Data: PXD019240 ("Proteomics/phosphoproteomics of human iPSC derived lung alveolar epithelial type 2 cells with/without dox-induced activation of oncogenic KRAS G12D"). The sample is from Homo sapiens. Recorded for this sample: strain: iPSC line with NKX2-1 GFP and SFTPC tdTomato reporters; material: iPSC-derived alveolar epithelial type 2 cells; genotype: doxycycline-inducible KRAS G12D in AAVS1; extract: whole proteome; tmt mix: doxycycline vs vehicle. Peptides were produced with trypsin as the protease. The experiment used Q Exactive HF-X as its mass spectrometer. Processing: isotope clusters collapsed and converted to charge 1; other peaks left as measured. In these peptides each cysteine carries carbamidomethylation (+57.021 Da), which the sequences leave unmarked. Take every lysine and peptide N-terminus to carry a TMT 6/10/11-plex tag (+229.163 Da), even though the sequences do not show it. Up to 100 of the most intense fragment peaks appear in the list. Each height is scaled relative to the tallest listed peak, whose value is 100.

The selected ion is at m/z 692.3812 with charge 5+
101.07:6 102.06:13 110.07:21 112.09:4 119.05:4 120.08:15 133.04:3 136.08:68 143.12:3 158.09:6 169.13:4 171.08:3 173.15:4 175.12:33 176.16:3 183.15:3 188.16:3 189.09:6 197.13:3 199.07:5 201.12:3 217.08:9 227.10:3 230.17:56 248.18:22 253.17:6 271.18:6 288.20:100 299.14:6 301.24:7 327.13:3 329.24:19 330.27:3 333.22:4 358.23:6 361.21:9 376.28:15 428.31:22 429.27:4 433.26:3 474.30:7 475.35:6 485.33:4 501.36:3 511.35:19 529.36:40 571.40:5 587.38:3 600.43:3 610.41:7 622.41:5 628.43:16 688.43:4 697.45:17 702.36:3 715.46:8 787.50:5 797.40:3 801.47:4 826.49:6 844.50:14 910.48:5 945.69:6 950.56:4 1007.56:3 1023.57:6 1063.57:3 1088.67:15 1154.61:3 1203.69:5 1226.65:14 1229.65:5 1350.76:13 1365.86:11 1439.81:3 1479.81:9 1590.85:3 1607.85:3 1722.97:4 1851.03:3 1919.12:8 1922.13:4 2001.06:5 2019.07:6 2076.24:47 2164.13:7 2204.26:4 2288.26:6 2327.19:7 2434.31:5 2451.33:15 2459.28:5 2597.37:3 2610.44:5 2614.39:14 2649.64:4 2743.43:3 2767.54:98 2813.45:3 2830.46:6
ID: VVTVSEYYLRPVSQQEFDKNTLDLR [high, 99%]
Modifications: only the fixed ones
Bonds covered: 17 of 24
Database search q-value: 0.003
Protein's organism: Homo sapiens
Labelled peaks:
imm Q	101.07
imm E	102.06
imm R-NH3	112.09
imm F	120.08
imm Y	136.08
y_1-NH3	158.09
int(PV-CO)	169.13
y_1	175.12
int(SE-CO)	189.09
int(PV)	197.13
int(SE-H2O)	199.07
int(VT)	201.12
int(SE)	217.08
tag ion	230.17
y_2-NH3	271.18
y_2	288.20
int(YY-CO)	299.14
a_1	301.24
int(YY)	327.13
b_1	329.24
b_2	428.31
int(YLR)	433.26
a_3	501.36
b_3-H2O	511.35
b_3	529.36
a_4	600.43
b_4-H2O	610.41
b_4	628.43
b_5-H2O	697.45
b_5	715.46
b_6-H2O	826.49
b_6	844.50
b_7	1007.56
y_7	1088.67
y_8	1203.69
y_9	1350.76
b_10	1439.81
y_10	1479.81
y_11-NH3	1590.85
y_11	1607.85
b_13	1722.97
b_14	1851.03
y_15-H2O	2001.06
y_15	2019.07
y_17	2288.26
y_18-NH3	2434.31
y_18	2451.33
y_19-NH3	2597.37
y_19	2614.39
y_20	2743.43
y_21-NH3	2813.45
y_21	2830.46